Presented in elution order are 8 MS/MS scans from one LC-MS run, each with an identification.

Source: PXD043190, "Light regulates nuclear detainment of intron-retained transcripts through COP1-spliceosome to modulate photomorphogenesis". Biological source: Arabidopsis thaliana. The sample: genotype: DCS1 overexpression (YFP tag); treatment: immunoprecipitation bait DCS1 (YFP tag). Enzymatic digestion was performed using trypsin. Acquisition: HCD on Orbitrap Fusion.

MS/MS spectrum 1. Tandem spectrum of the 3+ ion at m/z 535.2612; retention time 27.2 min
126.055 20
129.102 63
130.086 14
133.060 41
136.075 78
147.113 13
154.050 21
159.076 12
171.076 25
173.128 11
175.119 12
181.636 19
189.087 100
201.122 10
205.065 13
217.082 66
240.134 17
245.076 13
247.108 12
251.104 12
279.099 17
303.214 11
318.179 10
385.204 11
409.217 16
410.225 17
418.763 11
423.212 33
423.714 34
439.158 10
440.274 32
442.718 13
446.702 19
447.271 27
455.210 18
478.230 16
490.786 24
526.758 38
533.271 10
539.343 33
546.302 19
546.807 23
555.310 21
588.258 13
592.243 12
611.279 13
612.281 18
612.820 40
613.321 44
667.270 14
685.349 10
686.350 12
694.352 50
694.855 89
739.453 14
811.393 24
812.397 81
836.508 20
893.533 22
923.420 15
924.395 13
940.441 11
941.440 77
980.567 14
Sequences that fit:
#1 SEYDESGPSIVHRK (99%)
Explained intensity: 46% | Backbone bonds with an ion: 11 of 13 | Organism: Arabidopsis thaliana
Labelled peaks:
- 147.11: y1
- 303.21: y2
- 440.27: y3
- 539.34: y4
- 739.45: y6
- 836.51: y7
- 418.76: y7²⁺
- 893.53: y8
- 447.27: y8²⁺
- 980.57: y9
- 490.79: y9²⁺
- 555.31: y10²⁺
- 612.82: y11²⁺
- 694.35: y12²⁺
- 217.08: b2
- 129.10: y1-H2O
- 130.09: y1-NH3
- 546.30: y10-H2O²⁺
- 685.35: y12-H2O²⁺
- 189.09: a2
- 136.08: Y immonium
- 546.81: y10-H2O²⁺ iso1
- 613.32: y11²⁺ iso1
Looks chimeric with: KESLSDFSR [z=2] - y1 175.12, y3 409.22, y5 611.28, y7 811.39, y8 940.44

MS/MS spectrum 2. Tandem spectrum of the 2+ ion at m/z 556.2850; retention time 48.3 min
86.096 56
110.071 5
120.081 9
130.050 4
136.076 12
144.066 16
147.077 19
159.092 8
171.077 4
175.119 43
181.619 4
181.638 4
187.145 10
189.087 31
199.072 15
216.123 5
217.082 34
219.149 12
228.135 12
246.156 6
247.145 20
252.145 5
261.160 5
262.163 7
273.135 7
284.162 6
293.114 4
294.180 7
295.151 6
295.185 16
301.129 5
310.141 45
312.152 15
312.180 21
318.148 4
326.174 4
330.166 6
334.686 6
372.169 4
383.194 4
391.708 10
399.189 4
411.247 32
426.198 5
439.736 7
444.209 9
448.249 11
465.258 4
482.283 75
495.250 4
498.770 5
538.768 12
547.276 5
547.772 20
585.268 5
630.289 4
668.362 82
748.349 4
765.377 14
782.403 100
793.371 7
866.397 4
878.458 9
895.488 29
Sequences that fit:
#1 DTLNWAVHR (99%)
Explained intensity: 72% | Backbone bonds with an ion: 8 of 8
Labelled peaks:
- 175.12: y1
- 312.18: y2
- 411.25: y3
- 482.28: y4
- 668.36: y5
- 334.69: y5²⁺
- 782.40: y6
- 391.71: y6²⁺
- 895.49: y7
- 448.25: y7²⁺
- 498.77: y8²⁺
- 217.08: b2
- 330.17: b3
- 444.21: b4
- 630.29: b5
- 295.15: y2-NH3
- 465.26: y4-NH3
- 326.17: y5-NH3²⁺
- 765.38: y6-NH3
- 383.19: y6-NH3²⁺
- 878.46: y7-NH3
- 439.74: y7-NH3²⁺
- 199.07: b2-H2O
- 312.15: b3-H2O
- 426.20: b4-H2O
- 189.09: a2
- 547.28: precursor-H2O²⁺
- 547.77: precursor-NH3²⁺
- 228.14: LN internal
- 273.14: NW-CO internal
- 301.13: NW internal
- 372.17: NWA internal
- 86.10: L/I immonium
- 110.07: H immonium
- 159.09: W immonium

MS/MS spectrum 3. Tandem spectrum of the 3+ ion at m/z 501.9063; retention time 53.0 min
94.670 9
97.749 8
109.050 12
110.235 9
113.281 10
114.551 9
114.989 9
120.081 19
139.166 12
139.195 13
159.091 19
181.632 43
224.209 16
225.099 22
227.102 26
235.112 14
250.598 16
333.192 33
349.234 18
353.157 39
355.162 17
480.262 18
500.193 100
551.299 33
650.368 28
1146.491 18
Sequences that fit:
#1 SHQM(+15.99)PEQVAFWK (99%)
Explained intensity: 65% | Backbone bonds with an ion: 7 of 11
Labelled peaks:
- 333.19: y2
- 480.26: y3
- 551.30: y4
- 650.37: y5
- 225.10: b2
- 353.16: b3
- 500.19: b4
- 250.60: b4²⁺
- 227.10: PE internal
- 355.16: PEQ internal
- 120.08: F immonium
- 159.09: W immonium

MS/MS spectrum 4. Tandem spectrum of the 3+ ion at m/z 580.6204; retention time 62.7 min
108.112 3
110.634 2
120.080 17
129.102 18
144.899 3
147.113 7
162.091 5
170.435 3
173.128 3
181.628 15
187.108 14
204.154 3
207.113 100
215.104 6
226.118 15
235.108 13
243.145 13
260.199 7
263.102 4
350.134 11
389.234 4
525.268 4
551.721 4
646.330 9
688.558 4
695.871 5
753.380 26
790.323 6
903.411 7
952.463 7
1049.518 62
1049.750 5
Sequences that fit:
#1 SFDVNKPGYEVDEIK (99%)
Explained intensity: 81% | Backbone bonds with an ion: 8 of 14
Labelled peaks:
- 147.11: y1
- 260.20: y2
- 389.23: y3
- 952.46: y8
- 1049.52: y9
- 525.27: y9²⁺
- 646.33: y11²⁺
- 695.87: y12²⁺
- 753.38: y13²⁺
- 235.11: b2
- 350.13: b3
- 129.10: y1-H2O
- 207.11: a2
- 187.11: DV-CO internal
- 215.10: DV internal
- 243.15: NK internal
- 263.10: FD internal
- 120.08: F immonium

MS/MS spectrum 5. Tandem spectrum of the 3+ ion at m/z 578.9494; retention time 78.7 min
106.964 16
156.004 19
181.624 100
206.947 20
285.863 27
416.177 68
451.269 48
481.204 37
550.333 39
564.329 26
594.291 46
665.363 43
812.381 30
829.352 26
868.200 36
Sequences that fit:
#1 IDHDILSEM(+15.99)DVLYR (90%)
Explained intensity: 42% | Backbone bonds with an ion: 6 of 13 | Organism: Arabidopsis thaliana
Labelled peaks:
- 451.27: y3
- 550.33: y4
- 665.36: y5
- 812.38: y6
- 481.20: b4
- 594.29: b5

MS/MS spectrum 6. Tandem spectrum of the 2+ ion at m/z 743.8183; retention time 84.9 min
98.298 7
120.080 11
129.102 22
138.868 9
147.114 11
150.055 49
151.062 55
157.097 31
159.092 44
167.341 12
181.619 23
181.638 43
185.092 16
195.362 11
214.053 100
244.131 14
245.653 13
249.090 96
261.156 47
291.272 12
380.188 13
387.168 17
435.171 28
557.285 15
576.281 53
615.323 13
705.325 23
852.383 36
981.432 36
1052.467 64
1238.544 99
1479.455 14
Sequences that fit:
#1 TM(+15.99)WAEFEWENK (99%)
Explained intensity: 59% | Backbone bonds with an ion: 8 of 10
Labelled peaks:
- 147.11: y1
- 261.16: y2
- 576.28: y4
- 705.33: y5
- 852.38: y6
- 981.43: y7
- 1052.47: y8
- 1238.54: y9
- 249.09: b2
- 435.17: b3
- 129.10: y1-H2O
- 244.13: y2-NH3
- 185.09: b2-CH4SO
- 387.17: WAE internal
- 120.08: F immonium
- 159.09: W immonium

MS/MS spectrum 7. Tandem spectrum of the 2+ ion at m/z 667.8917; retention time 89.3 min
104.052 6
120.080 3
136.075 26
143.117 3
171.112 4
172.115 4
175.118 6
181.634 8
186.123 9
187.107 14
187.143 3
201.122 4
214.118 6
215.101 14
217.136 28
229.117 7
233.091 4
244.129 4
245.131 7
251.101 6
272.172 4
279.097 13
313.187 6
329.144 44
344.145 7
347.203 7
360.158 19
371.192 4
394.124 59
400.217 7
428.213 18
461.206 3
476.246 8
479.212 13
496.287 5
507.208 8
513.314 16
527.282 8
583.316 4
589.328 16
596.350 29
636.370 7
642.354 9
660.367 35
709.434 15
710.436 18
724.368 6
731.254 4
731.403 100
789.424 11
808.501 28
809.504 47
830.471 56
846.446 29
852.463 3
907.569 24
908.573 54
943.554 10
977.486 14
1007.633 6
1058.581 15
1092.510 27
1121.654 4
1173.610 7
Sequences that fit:
#1 DVNVVVIPAGVPR (99%)
Explained intensity: 22% | Backbone bonds with an ion: 8 of 12
Labelled peaks:
- 175.12: y1
- 272.17: y2
- 596.35: y6
- 709.43: y7
- 808.50: y8
- 907.57: y9
- 215.10: b2
- 329.14: b3
- 428.21: b4
- 527.28: b5
- 187.11: a2
- 400.22: a4
- 313.19: VNV internal
Looks chimeric with: YDDLVAAIETAR [z=2] - b2 279.10, y3 347.20, b3 394.12, y4 476.25, b4 507.21, y5 589.33, y6 660.37, y7 731.40, y8 830.47, y9 943.55, y10 1058.58, y11 1173.61

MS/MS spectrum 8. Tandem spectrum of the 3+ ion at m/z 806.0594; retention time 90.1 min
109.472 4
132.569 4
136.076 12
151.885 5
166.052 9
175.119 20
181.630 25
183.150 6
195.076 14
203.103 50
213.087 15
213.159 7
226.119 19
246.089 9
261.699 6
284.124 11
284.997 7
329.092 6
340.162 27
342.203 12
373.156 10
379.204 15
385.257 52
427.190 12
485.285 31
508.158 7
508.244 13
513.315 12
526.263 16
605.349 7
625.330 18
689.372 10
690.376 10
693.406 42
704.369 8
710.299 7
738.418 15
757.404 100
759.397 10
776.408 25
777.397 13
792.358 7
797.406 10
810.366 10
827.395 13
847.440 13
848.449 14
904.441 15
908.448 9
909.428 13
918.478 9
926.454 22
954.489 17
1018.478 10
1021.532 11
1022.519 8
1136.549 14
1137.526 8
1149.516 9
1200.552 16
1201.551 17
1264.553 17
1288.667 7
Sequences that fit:
#1 ETAPQNSVVIIDMNM(+15.99)PM(+15.99)QPLR (99%)
Explained intensity: 64% | Backbone bonds with an ion: 10 of 20
Labelled peaks:
- 175.12: y1
- 385.26: y3
- 513.32: y4
- 757.40: y6
- 379.20: y6²⁺
- 904.44: y7
- 1018.48: y8
- 1149.52: y9
- 1264.55: y10
- 827.40: b8
- 926.45: b9
- 693.41: y6-CH4SO
- 954.49: y8-CH4SO
- 1200.55: y10-CH4SO
- 213.09: b2-H2O
- 284.12: b3-H2O
- 810.37: b8-NH3
- 908.45: b9-H2O
- 909.43: b9-NH3
- 1021.53: b10-H2O
- 1022.52: b10-NH3
- 203.10: a2
- 213.16: VI internal
- 226.12: PQ internal
- 246.09: MN internal
- 340.16: PQN internal
- 342.20: IID internal
- 373.16: PM(+15.99)Q internal
- 526.26: PQNSV internal
- 625.33: PQNSVV internal
- 1201.55: y10-CH4SO iso1